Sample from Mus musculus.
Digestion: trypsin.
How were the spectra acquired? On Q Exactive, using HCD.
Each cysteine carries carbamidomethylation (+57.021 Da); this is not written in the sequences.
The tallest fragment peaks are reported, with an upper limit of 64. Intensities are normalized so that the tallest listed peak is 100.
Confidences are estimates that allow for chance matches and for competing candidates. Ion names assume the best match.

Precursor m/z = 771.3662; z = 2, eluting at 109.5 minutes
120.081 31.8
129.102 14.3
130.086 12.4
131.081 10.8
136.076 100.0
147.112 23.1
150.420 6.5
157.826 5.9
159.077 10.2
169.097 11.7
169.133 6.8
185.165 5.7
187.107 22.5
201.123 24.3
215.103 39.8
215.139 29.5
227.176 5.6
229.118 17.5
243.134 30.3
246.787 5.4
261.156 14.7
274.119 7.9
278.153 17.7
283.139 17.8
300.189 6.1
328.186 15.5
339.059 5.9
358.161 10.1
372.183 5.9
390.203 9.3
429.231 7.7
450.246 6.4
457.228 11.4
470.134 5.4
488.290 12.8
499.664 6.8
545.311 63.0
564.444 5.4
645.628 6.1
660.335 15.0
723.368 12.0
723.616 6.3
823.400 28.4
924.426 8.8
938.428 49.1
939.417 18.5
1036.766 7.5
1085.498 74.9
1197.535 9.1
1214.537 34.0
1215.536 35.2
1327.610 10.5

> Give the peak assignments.
147.112 is y1, 278.153 is y2, 488.290 is y4, 545.311 is y5, 660.335 is y6, 823.400 is y7, 938.428 is y8, 1085.498 is y9, 1214.537 is y10, 1327.610 is y11, 215.103 is b2, 328.186 is b3, 457.228 is b4, 129.102 is y1-H2O, 130.086 is y1-NH3, 187.107 is a2, 300.189 is a3, 429.231 is a4, 201.123 is int(DI-CO), 215.139 is int(IE-CO), 229.118 is int(DI), 243.134 is int(IE), 358.161 is int(DIE), 390.203 is int(IEF), 120.081 is imm. F, 136.076 is imm. Y, 1215.536 is y10 isotope

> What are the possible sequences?
VDIEFDYDGPLMK, probability 0.99

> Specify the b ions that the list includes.
b2, b3 and b4.

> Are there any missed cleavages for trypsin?
No missed sites.

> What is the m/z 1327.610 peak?
What appears at m/z 1327.610 is y11, namely the last 11 residues (IEFDYDGPLMK), charge 1+.

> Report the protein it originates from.
4-aminobutyrate aminotransferase, mitochondrial (Abat, P61922), residues 35 to 47.